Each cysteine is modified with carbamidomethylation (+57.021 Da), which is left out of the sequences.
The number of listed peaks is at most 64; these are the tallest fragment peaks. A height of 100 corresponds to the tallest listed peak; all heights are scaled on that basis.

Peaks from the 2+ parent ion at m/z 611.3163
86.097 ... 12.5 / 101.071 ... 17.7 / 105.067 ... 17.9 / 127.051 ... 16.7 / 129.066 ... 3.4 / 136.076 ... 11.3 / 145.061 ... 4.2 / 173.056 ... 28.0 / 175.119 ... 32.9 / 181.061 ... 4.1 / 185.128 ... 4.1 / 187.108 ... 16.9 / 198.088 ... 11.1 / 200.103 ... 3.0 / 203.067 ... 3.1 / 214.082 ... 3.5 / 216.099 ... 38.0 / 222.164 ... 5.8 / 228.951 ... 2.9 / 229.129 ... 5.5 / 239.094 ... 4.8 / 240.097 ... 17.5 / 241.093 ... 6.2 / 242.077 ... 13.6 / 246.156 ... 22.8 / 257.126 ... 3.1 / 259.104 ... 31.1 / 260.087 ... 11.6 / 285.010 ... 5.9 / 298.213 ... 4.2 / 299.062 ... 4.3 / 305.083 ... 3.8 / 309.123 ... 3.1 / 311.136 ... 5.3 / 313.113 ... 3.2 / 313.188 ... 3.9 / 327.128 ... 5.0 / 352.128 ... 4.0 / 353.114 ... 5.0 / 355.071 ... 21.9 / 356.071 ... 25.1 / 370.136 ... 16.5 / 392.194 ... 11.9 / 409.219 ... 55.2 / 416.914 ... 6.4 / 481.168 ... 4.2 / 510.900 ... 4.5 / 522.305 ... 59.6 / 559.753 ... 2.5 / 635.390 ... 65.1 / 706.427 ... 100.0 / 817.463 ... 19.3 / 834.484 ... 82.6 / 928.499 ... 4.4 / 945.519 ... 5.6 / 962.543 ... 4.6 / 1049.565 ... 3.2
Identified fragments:
86.097  L/I immonium
101.071  Q immonium
136.076  Y immonium
145.061  a2
173.056  b2
175.119  y1
185.128  AL internal
198.088  SQ-H2O internal
200.103  QA internal
203.067  DS internal
216.099  SQ internal
229.129  y2-NH3
242.077  b3-H2O
246.156  y2
257.126  QQ internal
260.087  b3
298.213  ALL internal
313.188  QAL internal
370.136  b4-H2O
392.194  y3-NH3
409.219  y3
522.305  y4
635.390  y5
706.427  y6
817.463  y7-NH3
834.484  y7
945.519  y8-NH3
962.543  y8
1049.565  y9
Proposed sequence: GDSQQALLYAR
Probability: 99%
PTMs: none | Molecular formula: C52H84N16O18 | Theoretical neutral mass: 1220.6149 Da | Mass error: +2.5 ppm | Bonds covered: 9 of 10 | Source protein: Clustered mitochondria protein homolog (CLU1, A0A8S8ZTN5) | Position in protein: 994-1004

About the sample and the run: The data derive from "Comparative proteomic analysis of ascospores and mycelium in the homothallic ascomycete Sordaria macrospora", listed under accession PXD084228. Source organism: Sordaria macrospora. Conditions of this sample: genotype: wild type; medium: SWG medium. Digestion: trypsin. Fragmentation was carried out by HCD, with Q Exactive HF as the instrument.